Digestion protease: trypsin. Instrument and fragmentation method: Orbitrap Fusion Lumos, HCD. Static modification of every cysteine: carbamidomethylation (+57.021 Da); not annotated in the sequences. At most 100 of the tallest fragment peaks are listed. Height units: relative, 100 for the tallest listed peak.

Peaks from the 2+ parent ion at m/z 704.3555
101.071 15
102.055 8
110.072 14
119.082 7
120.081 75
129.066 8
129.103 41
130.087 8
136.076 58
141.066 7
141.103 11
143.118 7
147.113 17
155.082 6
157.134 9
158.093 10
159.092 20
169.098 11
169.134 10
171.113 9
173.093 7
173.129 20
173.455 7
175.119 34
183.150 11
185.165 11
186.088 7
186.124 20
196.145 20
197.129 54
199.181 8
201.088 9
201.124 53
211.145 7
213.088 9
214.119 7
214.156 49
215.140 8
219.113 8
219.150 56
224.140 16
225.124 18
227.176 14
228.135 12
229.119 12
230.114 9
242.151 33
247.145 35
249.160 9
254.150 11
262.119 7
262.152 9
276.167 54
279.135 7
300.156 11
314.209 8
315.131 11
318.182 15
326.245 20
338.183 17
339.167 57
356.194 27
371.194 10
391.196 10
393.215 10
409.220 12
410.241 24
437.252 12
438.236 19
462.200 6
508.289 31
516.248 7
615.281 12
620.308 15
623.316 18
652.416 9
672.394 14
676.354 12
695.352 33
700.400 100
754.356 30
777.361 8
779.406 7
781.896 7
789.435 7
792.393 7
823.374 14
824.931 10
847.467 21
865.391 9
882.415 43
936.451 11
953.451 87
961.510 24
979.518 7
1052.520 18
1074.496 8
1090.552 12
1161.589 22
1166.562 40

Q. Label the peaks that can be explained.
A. [(953.451, "y8"), (120.081, "Imm-F"), (339.167, "b3-NH3"), (214.156, "a2"), (882.415, "y7"), (1166.562, "y10"), (175.119, "y1"), (242.151, "b2"), (695.352, "parent-H2O++"), (508.289, "y4"), (754.356, "y6"), (356.194, "b3"), (438.236, "b4-NH3"), (1052.520, "y9"), (225.124, "b2-NH3"), (623.316, "y5"), (338.183, "b3-H2O"), (224.140, "b2-H2O"), (101.071, "a1"), (409.220, "y3"), (437.252, "b4-H2O"), (158.093, "y1-NH3"), (262.152, "y2"), (865.391, "y7-NH3")]

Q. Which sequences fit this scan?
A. {"QLNVAQMDVFSR": "99%"}
Another precursor seems to contribute: VFAENFPIVDTR (2+, m/z 704.37): b2 247.145, y2 276.167, b3 318.182, y3 391.196, y6 700.400, y7 847.467, y8 961.510, y9 1090.552, y10 1161.589